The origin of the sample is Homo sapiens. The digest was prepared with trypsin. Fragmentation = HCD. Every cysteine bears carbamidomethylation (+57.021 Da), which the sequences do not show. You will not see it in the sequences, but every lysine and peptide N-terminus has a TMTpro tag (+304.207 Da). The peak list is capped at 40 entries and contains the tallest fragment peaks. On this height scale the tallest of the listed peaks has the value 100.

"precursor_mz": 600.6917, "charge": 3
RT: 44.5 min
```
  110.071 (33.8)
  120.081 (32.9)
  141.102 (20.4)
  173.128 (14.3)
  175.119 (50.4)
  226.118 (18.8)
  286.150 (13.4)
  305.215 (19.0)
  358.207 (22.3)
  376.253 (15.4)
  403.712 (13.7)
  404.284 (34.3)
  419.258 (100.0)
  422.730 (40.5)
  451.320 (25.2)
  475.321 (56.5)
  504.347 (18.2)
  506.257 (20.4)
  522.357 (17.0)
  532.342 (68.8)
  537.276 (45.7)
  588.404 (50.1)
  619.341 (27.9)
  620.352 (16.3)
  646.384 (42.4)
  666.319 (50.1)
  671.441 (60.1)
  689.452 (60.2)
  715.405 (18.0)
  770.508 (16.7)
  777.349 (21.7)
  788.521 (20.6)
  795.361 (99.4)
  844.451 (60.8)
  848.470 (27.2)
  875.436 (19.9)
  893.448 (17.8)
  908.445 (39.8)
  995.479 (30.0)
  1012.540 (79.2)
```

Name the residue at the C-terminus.
Arginine, i.e. R.

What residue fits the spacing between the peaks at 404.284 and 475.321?
It works out to 71.037, which fits alanine (A) (residue mass 71.037).

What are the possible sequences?
VAITVPAPQLGHHR
Confidence in the match: firm

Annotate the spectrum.
110.071	immonium H
175.119	y1
226.118	int. PQ
305.215	cleaved tag
404.284	b1
422.730	y7 2+
475.321	b2
506.257	y4
588.404	b3
619.341	y5
671.441	b4-H2O
689.452	b4
770.508	b5-H2O
788.521	b5
844.451	y7
1012.540	y9